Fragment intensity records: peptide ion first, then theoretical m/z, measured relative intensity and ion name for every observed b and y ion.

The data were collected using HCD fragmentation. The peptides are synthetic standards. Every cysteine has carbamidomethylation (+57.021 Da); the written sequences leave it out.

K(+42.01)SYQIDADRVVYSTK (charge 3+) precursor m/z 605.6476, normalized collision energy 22
822.915;509 [y14++]
779.399;999 [y13++]
777.378;40 [b6+]
697.867;250 [y12++]
662.351;60 [b5+]
633.838;180 [y11++]
609.809;20 [b10++]
577.296;150 [y10++]
549.267;40 [b4+]
519.783;150 [y9++]
498.256;10 [y4+]
426.751;50 [y7++]
421.208;40 [b3+]
258.145;190 [b2+]
147.113;10 [y1+]

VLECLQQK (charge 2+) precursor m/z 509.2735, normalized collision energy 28
918.471;220 [y7+]
805.387;999 [y6+]
676.345;310 [y5+]
516.314;100 [y4+]
502.233;20 [b4+]
459.739;130 [y7++]
403.230;60 [y3+]
342.202;40 [b3+]
338.676;10 [y5++]
275.171;70 [y2+]
213.160;400 [b2+]
147.113;40 [y1+]

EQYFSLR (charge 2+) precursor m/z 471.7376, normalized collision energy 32
813.425;30 [y6+]
685.367;999 [y5+]
522.303;799 [y4+]
375.235;759 [y3+]
288.203;120 [y2+]
258.108;90 [b2+]
175.119;260 [y1+]

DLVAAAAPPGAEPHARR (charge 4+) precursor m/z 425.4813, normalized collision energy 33
1368.691;20 [b15+]
990.523;40 [y9+]
893.470;20 [y8+]
836.449;20 [y7+]
686.366;60 [y14++]
650.847;60 [y13++]
636.369;40 [y5+]
615.329;60 [y12++]
612.335;30 [b7+]
579.810;80 [y11++]
544.291;290 [y10++]
541.298;80 [b6+]
495.765;999 [y9++]
470.261;110 [b5+]
447.239;180 [y8++]
418.728;20 [y7++]
402.257;20 [y3+]
399.224;60 [b4+]
383.209;20 [y6++]
363.197;140 [y10+++]
330.846;130 [y9+++]
328.187;50 [b3+]
318.688;170 [y5++]
229.118;160 [b2+]
175.119;270 [y1+]

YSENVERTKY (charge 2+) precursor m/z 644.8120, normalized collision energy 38
1125.553;859 [y9+]
1107.543;140 [b9+]
1038.521;709 [y8+]
979.448;30 [b8+]
909.479;999 [y7+]
878.400;70 [b7+]
795.436;569 [y6+]
696.367;839 [y5+]
593.257;70 [b5+]
567.325;430 [y4+]
563.280;170 [y9++]
554.275;50 [b9++]
519.764;50 [y8++]
494.188;90 [b4+]
455.243;70 [y7++]
411.224;70 [y3+]
398.222;30 [y6++]
380.145;60 [b3+]
310.176;140 [y2+]
251.103;450 [b2+]
182.081;170 [y1+]

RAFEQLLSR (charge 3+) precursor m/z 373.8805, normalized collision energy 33
745.399;40 [b6+]
632.315;390 [b5+]
616.378;40 [y5+]
504.257;699 [b4+]
488.319;370 [y4+]
375.235;989 [y3+]
262.151;549 [y2+]
228.146;280 [b2+]
188.121;30 [y3++]
175.119;999 [y1+]

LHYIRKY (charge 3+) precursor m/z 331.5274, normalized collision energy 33
742.425;853 [y5+]
579.361;999 [y4+]
466.277;226 [y3+]
440.245;253 [y6++]
414.214;40 [b3+]
371.716;120 [y5++]
342.203;40 [b5++]
310.176;120 [y2+]
290.184;53 [y4++]
251.150;226 [b2+]
182.081;133 [y1+]

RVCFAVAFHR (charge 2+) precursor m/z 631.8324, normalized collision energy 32
1106.556;200 [y9+]
1088.546;380 [b9+]
1007.488;190 [y8+]
951.487;360 [b8+]
847.457;60 [y7+]
804.419;130 [b7+]
733.381;110 [b6+]
700.389;70 [y6+]
634.313;60 [b5+]
553.782;80 [y9++]
544.777;80 [b9++]
530.283;40 [y4+]
312.178;80 [y2+]
175.119;999 [y1+]

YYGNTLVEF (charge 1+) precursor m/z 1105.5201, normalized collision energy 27
942.457;42 [y8+]
940.441;437 [b8+]
811.398;770 [b7+]
779.393;62 [y7+]
722.372;83 [y6+]
712.330;999 [b6+]
608.329;62 [y5+]
599.246;812 [b5+]
507.281;83 [y4+]
498.198;624 [b4+]
394.197;83 [y3+]
384.155;187 [b3+]
327.134;458 [b2+]
295.129;146 [y2+]

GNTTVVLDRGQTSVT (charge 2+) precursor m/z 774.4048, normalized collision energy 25
1428.744;20 [b14+]
1376.738;20 [y13+]
1329.676;180 [b13+]
1275.690;100 [y12+]
1242.644;200 [b12+]
1174.643;260 [y11+]
1141.596;360 [b11+]
1075.574;999 [y10+]
1013.537;60 [b10+]
976.506;529 [y9+]
956.516;210 [b9+]
863.422;350 [y8+]
800.415;30 [b8+]
748.395;100 [y7+]
714.876;170 [b14++]
685.388;70 [b7+]
665.341;210 [b13++]
621.826;140 [b12++]
592.294;40 [y6+]
572.304;130 [b6+]
571.302;130 [b11++]
473.235;270 [b5+]
407.214;150 [y4+]
374.167;130 [b4+]
306.166;90 [y3+]
273.119;160 [b3+]
219.134;230 [y2+]
172.072;90 [b2+]
120.066;50 [y1+]

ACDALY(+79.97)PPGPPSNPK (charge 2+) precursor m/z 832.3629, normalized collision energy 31
1432.651;20 [y13+]
1246.587;80 [y11+]
1133.503;190 [y10+]
890.473;999 [y9+]
793.420;110 [y8+]
774.253;80 [b6+]
696.367;120 [y7+]
639.346;90 [y6+]
531.223;80 [b5+]
445.740;30 [y9++]
418.139;90 [b4+]
347.102;180 [b3+]
244.166;20 [y2+]
232.075;60 [b2+]
147.113;10 [y1+]

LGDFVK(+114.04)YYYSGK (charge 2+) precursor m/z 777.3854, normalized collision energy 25
1440.679;50 [y11+]
1407.658;20 [b11+]
1383.658;40 [y10+]
1350.636;60 [b10+]
1268.631;110 [y9+]
1263.604;140 [b9+]
1121.563;390 [y8+]
1100.541;150 [b8+]
1022.494;999 [y7+]
937.478;150 [b7+]
780.356;779 [y6+]
774.414;340 [b6+]
720.843;490 [y11++]
692.333;290 [y10++]
634.819;300 [y9++]
617.293;330 [y5+]
561.285;110 [y8++]
532.277;220 [b5+]
511.751;40 [y7++]
454.230;330 [y4+]
433.208;200 [b4+]
291.166;340 [y3+]
286.140;280 [b3+]
204.134;140 [y2+]
171.113;40 [b2+]
147.113;50 [y1+]

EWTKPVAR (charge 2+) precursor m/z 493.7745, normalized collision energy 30
671.420;549 [y6+]
570.372;210 [y5+]
442.277;999 [y4+]
429.253;180 [y7++]
417.177;20 [b3+]
345.224;20 [y3+]
336.214;60 [y6++]
316.129;90 [b2+]
285.690;50 [y5++]
246.156;20 [y2+]
175.119;70 [y1+]

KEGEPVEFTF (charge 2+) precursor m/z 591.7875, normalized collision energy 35
1017.489;80 [b9+]
916.441;240 [b8+]
769.373;480 [b7+]
739.366;20 [y6+]
640.330;210 [b6+]
541.262;60 [b5+]
509.248;50 [b9++]
458.724;20 [b8++]
444.209;210 [b4+]
414.202;20 [y3+]
385.190;40 [b7++]
320.669;10 [b6++]
315.166;10 [b3+]
267.134;609 [y2+]
258.145;70 [b2+]
166.086;999 [y1+]